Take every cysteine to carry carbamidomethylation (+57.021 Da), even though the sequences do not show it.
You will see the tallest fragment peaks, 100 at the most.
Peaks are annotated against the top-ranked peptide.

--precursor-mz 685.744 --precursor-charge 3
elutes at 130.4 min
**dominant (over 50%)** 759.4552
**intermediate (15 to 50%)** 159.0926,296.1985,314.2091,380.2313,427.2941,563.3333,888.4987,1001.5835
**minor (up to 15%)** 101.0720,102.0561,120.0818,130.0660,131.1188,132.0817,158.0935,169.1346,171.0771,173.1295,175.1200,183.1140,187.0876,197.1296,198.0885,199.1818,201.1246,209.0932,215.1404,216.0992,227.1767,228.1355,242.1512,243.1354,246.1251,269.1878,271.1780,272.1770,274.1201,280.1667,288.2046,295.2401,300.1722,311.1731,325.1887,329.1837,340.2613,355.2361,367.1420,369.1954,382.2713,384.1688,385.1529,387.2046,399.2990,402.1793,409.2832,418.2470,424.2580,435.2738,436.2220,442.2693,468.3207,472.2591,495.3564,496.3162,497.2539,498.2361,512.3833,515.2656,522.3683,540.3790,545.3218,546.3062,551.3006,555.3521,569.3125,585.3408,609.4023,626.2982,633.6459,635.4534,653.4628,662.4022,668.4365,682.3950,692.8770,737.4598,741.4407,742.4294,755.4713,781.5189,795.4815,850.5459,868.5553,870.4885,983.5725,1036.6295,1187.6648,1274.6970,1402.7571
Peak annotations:
101.07 imm. Q
102.06 imm. E
120.08 imm. F
158.09 y1-NH3
159.09 imm. W
169.13 PV-CO internal
173.13 a2
175.12 y1
183.11 b2-H2O
197.13 PV internal
198.09 QS-H2O internal
199.18 LL-CO internal
201.12 b2
215.14 LE-CO internal
216.10 QS internal
227.18 LL internal
228.14 VQ internal
242.15 IQ internal
243.14 LE internal
246.13 SW-CO internal
271.18 y2-NH3
272.18 WL-CO internal
274.12 SW internal
288.20 y2
296.20 b3-H2O
300.17 WL internal
311.17 IQS-H2O internal
314.21 b3
325.19 PVQ internal
329.18 IQS internal
340.26 LLL internal
355.24 LIQ internal
369.20 SWL-H2O internal
380.23 y6(2+)
384.17 QSW-H2O internal
387.20 SWL internal
399.30 a4
402.18 QSW internal
409.28 b4-H2O
418.25 y3-NH3
427.29 b4
435.27 y3
442.27 LIQS internal
468.32 LLIQ internal
472.26 PVQF internal
512.38 a5
515.27 IQSW internal
522.37 b5-H2O
540.38 b5
545.32 y4-H2O
546.31 y4-NH3
563.33 y4
585.34 PVQFL internal
635.45 b6-H2O
653.46 b6
662.40 y5
692.88 y11-H2O(2+)
742.43 y6-NH3
759.46 y6
781.52 b7
850.55 b8-H2O
868.56 b8
870.49 y7-H2O
888.50 y7
983.57 y8-H2O
1001.58 y8
1036.63 b9-H2O
1187.66 y9
1274.70 y10
1402.76 y11
Shortlist:
#1 ISLLLIQSWLEPVQFLR [0.99]
Share of listed intensity explained: 90%
Backbone bonds with an ion: 15 of 16
Protein's organism: Homo sapiens
Neutral mass: 2054.210 Da
Order taken from the database: I1-S2

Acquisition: The sample was obtained from Homo sapiens. Conditions of this sample: material: cell-derived extracellular matrix. The digesting enzyme was trypsin. Frag. method: HCD.